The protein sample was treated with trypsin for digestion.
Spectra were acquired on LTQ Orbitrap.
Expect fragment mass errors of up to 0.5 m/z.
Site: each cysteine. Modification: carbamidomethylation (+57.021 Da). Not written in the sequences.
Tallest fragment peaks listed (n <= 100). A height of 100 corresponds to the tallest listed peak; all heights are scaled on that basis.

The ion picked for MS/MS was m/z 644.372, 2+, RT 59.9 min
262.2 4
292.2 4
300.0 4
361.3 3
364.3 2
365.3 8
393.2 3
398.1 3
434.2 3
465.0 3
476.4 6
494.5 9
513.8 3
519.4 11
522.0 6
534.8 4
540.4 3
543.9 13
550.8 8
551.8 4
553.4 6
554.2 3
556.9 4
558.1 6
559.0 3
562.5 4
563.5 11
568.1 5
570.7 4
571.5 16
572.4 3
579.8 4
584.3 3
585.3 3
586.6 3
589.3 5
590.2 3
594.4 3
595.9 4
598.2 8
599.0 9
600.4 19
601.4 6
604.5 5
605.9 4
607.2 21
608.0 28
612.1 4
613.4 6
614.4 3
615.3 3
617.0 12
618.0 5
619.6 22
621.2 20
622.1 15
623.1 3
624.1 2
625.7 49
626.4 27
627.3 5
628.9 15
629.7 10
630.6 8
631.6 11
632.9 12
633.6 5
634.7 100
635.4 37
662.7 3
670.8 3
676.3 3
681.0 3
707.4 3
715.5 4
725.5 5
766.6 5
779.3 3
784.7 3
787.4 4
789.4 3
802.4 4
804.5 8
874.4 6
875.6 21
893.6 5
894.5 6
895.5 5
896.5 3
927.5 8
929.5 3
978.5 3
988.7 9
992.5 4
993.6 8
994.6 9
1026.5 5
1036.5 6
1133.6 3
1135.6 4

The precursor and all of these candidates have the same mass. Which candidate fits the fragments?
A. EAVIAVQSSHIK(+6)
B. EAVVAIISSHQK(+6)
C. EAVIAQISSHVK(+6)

It is C, EAVIAQISSHVK(+6). Counting the matched b and y ions gives 9 for A, 7 for B and 15 for C.

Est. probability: 99%
Peaks accounted for:
  875.6 y8+
  563.5 y5+
  988.7 y9+
  804.5 y7+
  476.4 y4+
  1036.5 b10+
  725.5 b7+
  1135.6 b11+
  707.4 b7-H2O+
  594.4 b6-H2O+